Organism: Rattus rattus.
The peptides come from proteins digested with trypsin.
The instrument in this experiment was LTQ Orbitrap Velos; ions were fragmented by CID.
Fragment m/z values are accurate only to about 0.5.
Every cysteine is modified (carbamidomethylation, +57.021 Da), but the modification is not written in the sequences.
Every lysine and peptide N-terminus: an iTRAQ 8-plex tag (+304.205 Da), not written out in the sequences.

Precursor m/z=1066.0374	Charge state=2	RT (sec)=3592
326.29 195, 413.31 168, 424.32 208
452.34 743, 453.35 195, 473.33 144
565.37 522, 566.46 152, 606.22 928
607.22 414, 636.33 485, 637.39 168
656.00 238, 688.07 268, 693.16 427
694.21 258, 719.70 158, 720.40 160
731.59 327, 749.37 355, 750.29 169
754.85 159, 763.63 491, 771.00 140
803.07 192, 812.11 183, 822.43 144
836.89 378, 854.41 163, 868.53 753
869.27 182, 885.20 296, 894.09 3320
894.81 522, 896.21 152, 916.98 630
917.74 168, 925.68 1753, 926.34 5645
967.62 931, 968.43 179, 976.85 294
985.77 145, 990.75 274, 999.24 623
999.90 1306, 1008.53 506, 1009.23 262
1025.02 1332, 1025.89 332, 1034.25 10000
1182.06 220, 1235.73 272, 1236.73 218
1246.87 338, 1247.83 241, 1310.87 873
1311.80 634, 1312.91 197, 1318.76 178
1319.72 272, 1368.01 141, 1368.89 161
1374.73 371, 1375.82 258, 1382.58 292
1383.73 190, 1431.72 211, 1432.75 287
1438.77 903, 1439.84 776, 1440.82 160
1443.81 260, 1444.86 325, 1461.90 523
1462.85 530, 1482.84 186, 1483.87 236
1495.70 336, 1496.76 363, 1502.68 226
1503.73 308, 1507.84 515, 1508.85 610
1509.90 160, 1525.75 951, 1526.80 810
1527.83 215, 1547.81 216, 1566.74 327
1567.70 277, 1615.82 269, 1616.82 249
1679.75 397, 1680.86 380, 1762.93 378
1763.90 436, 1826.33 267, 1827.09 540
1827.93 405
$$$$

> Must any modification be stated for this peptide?
Yes. To be listed: oxidation on M5.

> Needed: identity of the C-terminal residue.
That is aspartate (D).

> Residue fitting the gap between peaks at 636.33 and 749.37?
Difference 113.04, in line with leucine or isoleucine (L/I) (residue mass 113.08).

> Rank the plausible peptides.
FLALM(ox)REEGASPLDFD
Confidence in the match: 0.99

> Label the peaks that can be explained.
606.22  y5
693.16  y6 +S
1235.73  y11
1382.58  y12 +M(ox)
1495.70  y13 +L
1566.74  y14 +A
1679.75  y15 +L
452.34  b1 +F
565.37  b2 +L
636.33  b3 +A
749.37  b4 +L
1310.87  b8
1438.77  b10 +GA
1525.75  b11 +S
926.34  b14^2 +PLD
999.90  b15^2 +F
731.59  b4-H2O
1507.84  b11-H2O
1508.85  b11-NH3
424.32  a1
453.35  b1 isotope
566.46  b2 isotope
607.22  y5 isotope
637.39  b3 isotope
750.29  b4 isotope
1236.73  y11 isotope
1311.80  b8 isotope
1383.73  y12 isotope
1439.84  b10 isotope
1496.76  y13 isotope
1509.90  b11-NH3 isotope
1526.80  b11 isotope
1567.70  y14 isotope
1680.86  y15 isotope

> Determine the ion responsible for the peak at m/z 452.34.
It is b1 at m/z 452.34: the first residue (F), charge 1+.

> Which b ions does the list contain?
b1, b2, b3, b4, b8, b10, b11, b14 and b15.